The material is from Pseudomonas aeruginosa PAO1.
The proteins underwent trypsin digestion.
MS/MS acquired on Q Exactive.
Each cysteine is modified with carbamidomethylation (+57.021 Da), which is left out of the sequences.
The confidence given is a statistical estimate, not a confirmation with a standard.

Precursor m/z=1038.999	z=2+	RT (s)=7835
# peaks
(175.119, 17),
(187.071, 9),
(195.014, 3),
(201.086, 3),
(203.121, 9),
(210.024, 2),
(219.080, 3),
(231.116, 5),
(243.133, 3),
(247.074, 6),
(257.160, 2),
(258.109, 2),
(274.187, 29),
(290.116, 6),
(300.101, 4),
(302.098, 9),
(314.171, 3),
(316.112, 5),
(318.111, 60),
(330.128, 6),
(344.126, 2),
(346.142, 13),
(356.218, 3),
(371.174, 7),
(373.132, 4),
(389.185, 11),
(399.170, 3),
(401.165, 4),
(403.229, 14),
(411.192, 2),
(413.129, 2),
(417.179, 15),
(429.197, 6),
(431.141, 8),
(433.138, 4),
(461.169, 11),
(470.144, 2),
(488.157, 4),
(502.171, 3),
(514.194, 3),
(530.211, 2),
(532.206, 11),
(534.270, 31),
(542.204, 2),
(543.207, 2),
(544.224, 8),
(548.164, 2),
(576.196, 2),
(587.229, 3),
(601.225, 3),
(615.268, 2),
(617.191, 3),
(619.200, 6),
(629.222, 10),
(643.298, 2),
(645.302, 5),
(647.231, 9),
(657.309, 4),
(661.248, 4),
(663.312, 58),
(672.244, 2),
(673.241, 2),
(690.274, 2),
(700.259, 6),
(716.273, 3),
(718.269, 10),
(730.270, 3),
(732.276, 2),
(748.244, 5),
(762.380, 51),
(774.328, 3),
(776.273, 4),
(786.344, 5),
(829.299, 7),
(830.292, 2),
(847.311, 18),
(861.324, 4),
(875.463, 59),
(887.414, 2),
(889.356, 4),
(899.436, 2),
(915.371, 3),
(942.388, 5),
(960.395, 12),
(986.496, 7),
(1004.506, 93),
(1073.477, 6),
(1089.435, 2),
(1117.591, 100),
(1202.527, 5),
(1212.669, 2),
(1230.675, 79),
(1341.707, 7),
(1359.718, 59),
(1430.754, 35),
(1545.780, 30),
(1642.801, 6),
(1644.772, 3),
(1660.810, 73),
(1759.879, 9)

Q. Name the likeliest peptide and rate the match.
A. ADMVDDAELLELVEMEVR (99%)

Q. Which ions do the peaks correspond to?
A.
175.119,y(1)
187.071,b(2)
201.086,int(AE)
203.121,int(MV-CO)
219.080,int(DM-CO)
231.116,int(MV)
243.133,int(EL)
247.074,int(DM)
257.160,y(2)-NH3
274.187,y(2)
290.116,a(3)
300.101,b(3)-H2O
302.098,int(DDA)
314.171,int(AEL)
316.112,int(DAE)
318.111,b(3)
330.128,int(VDD)
346.142,int(DMV)
356.218,int(ELL)
389.185,a(4)
399.170,b(4)-H2O
401.165,int(VDDA)
403.229,y(3)
417.179,b(4)
429.197,int(DAEL)
431.141,int(DDAE)
461.169,int(DMVD)
514.194,b(5)-H2O
532.206,b(5)
534.270,y(4)
629.222,b(6)-H2O
645.302,y(5)-H2O
647.231,b(6)
663.312,y(5)
690.274,a(7)
700.259,b(7)-H2O
718.269,b(7)
762.380,y(6)
829.299,b(8)-H2O
847.311,b(8)
875.463,y(7)
942.388,b(9)-H2O
960.395,b(9)
986.496,y(8)-H2O
1004.506,y(8)
1073.477,b(10)
1117.591,y(9)
1202.527,b(11)
1212.669,y(10)-H2O
1230.675,y(10)
1341.707,y(11)-H2O
1359.718,y(11)
1430.754,y(12)
1545.780,y(13)
1642.801,y(14)-H2O
1660.810,y(14)
1759.879,y(15)

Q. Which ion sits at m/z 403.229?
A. mz=403.229; ion=y(3); description=the last 3 residues (EVR), charge 1+

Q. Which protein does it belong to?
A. Elongation factor Tu (tufA, P09591), residues 138 to 155.

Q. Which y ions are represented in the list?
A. y1, y2, y3, y4, y5, y6, y7, y8, y9, y10, y11, y12, y13, y14 and y15.

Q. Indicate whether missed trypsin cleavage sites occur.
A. Zero missed sites.